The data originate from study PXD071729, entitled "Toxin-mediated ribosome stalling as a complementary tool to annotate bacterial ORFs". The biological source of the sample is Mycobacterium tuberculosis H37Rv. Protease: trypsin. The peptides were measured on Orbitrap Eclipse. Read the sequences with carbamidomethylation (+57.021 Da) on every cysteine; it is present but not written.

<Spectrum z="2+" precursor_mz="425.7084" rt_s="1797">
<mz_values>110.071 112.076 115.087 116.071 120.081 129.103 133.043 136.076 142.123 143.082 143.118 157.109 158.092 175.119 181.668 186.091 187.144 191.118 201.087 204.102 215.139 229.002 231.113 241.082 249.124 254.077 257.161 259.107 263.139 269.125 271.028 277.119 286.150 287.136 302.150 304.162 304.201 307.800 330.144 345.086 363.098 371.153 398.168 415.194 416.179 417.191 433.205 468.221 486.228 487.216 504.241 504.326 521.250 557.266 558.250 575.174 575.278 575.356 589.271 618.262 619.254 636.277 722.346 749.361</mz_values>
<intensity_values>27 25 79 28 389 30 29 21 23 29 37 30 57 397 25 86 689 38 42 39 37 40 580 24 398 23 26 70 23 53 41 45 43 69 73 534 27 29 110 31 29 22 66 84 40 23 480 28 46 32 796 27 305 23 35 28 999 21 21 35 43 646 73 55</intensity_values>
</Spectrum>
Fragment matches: 175.119: y1; 521.250: y4; 636.277: y5; 749.361: y6; 215.139: b2; 157.109: y1-H2O; 158.092: y1-NH3; 257.161: y2-NH3; 618.262: y5-H2O; 619.254: y5-NH3; 187.144: a2; 345.086: internal DSC-H2O; 363.098: internal DSC; 133.043: imm. C(cam)
First choice: TLDSCVR, probability 0.99
Chemical formula: C33H59N11O13S
Mass error: +0.9 ppm
Matched intensity: 29%
Source protein: Probable PhiRv1 phage protein (Rv1576c, O06614)
Residues: 99-105
Precursor neutral mass: 849.402 Da
Probably mixed in: EFAAEER (2+), giving 277.119: b2; 304.162: y2; 433.205: y3; 504.241: y4; 575.278: y5; 722.346: y6